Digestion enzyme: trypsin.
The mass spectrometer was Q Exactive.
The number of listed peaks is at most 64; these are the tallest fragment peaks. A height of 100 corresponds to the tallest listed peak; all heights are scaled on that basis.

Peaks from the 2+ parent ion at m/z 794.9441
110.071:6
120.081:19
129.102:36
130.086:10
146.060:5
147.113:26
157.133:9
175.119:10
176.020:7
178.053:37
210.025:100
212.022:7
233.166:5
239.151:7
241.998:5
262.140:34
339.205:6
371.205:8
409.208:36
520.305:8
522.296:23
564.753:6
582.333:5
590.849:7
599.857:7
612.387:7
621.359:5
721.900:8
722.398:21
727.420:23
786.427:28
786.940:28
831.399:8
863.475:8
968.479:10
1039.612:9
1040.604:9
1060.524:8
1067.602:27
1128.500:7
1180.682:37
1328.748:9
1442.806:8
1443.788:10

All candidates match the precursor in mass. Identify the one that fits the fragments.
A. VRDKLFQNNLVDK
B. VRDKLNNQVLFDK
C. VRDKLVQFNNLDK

Option B, VRDKLNNQVLFDK. Counting the matched b and y ions gives 5 for A, 12 for B and 5 for C.

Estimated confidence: 99%
Ion assignments: b_10 1180.682, y_3 409.208, y_1-H2O 129.102, y_2 262.140, parent-NH3(2+) 786.427, b_9 1067.602, y_1 147.113, y_4 522.296, immonium F 120.081, y_1-NH3 130.086, a_9 1039.612, b_12(2+) 721.900, b_3 371.205, y_7 863.475, b_2-NH3 239.151, b_5 612.387, b_10(2+) 590.849, y_5 621.359, b_10-NH3(2+) 582.333